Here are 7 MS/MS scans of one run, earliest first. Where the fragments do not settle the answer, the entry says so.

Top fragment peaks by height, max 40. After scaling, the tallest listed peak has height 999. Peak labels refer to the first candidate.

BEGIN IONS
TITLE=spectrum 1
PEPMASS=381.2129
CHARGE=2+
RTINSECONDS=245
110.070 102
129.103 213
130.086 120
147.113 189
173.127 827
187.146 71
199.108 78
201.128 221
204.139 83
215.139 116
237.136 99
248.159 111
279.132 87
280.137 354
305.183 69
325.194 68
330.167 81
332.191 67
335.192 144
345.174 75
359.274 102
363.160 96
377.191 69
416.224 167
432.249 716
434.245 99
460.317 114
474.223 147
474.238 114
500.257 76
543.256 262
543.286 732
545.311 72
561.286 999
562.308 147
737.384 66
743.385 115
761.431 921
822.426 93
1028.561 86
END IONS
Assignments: 129.103 [y(1)-18] | 130.086 [y(1)-17] | 147.113 [y(1)] | 173.127 [a(2)] | 248.159 [y(2)] | 330.167 [b(3)] | 335.192 [y(3)] | 432.249 [y(4)] | 543.286 [y(5)-18] | 561.286 [y(5)]
Putative peptide: SIEPSTK
Confidence in the match: 90%
Error: +19.1 ppm
Cleavages seen: 5 of 6
Measured neutral mass: 760.411 Da
Order not fixed by the main ion series: S1-I2

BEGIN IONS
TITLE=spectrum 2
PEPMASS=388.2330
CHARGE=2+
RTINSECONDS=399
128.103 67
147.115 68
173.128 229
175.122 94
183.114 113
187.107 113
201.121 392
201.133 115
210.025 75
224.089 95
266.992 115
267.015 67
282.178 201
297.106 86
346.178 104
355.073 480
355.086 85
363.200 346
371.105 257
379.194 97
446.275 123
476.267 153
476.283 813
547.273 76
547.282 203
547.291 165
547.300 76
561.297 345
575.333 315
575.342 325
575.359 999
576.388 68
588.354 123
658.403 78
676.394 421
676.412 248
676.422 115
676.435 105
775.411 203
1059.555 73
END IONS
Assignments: 173.128 [a(2)] | 175.122 [y(1)] | 183.114 [b(2)-18] | 201.121 [b(2)] | 282.178 [b(3)-18] | 346.178 [y(3)-17] | 363.200 [y(3)] | 476.283 [y(4)] | 575.359 [y(5)] | 676.394 [y(6)]
Putative peptide: VTVITSR
Confidence in the match: 85%
Error: -11.0 ppm
Cleavages seen: 5 of 6
Measured neutral mass: 774.451 Da
Order not fixed by the main ion series: T5-S6

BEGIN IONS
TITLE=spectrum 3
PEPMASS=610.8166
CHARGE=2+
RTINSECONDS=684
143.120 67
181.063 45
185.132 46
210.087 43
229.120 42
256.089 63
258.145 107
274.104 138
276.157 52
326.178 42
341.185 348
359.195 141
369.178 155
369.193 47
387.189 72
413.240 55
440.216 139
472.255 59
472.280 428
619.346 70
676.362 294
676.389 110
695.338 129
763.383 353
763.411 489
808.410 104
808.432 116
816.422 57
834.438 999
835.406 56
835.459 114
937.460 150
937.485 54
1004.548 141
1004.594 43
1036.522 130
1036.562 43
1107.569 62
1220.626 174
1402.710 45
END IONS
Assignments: none made
Putative peptide: no confident match
Measured neutral mass: 1219.619 Da

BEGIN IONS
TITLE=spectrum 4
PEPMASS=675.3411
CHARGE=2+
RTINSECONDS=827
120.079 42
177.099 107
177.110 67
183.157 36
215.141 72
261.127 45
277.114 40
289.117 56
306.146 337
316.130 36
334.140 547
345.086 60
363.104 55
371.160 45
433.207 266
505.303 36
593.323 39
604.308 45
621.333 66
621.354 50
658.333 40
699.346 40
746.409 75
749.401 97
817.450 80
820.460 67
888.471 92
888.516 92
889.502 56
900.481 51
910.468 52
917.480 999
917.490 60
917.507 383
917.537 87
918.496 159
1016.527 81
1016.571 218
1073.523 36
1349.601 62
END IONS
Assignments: 345.086 [b(3)-18] | 363.104 [b(3)] | 746.409 [y(6)] | 817.450 [y(7)]
Putative peptide: DSC[Carbamidomethyl]VAALQWATK
Confidence in the match: 40%
Measured neutral mass: 1348.668 Da

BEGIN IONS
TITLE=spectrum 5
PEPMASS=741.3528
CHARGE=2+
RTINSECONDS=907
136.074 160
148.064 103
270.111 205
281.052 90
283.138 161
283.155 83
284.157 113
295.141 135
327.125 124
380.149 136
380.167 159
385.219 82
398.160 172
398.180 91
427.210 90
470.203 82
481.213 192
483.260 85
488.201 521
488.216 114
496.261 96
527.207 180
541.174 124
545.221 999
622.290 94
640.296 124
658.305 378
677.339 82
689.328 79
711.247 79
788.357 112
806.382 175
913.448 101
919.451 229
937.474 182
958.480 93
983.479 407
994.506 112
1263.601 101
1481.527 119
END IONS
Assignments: none made
Putative peptide: unidentified
Measured neutral mass: 1480.691 Da

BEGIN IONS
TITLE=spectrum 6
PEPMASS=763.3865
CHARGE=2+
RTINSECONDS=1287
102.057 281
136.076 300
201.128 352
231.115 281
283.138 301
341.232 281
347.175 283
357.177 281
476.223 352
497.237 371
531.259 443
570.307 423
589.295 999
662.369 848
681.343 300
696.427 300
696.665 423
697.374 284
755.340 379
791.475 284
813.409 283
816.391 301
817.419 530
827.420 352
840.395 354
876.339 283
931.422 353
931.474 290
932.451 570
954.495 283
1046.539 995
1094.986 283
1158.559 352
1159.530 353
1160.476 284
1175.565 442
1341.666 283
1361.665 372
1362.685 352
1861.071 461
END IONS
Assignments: none made
Putative peptide: none found
Measured neutral mass: 1524.758 Da

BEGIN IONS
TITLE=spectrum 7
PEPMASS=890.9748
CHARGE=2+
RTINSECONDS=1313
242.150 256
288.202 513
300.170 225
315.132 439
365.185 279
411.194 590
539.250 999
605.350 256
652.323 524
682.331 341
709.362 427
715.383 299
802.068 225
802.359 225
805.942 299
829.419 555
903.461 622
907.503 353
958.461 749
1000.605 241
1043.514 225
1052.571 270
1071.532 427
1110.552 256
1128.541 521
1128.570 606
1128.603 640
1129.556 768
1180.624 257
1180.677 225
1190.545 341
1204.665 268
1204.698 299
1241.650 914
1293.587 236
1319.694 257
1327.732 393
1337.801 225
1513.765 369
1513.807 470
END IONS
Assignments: none made
Putative peptide: unassigned
Measured neutral mass: 1779.935 Da

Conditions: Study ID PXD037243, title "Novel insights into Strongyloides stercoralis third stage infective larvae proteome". Sample species: Strongyloides stercoralis. Peptides were generated by digestion with trypsin. Data acquired on TripleTOF 5600.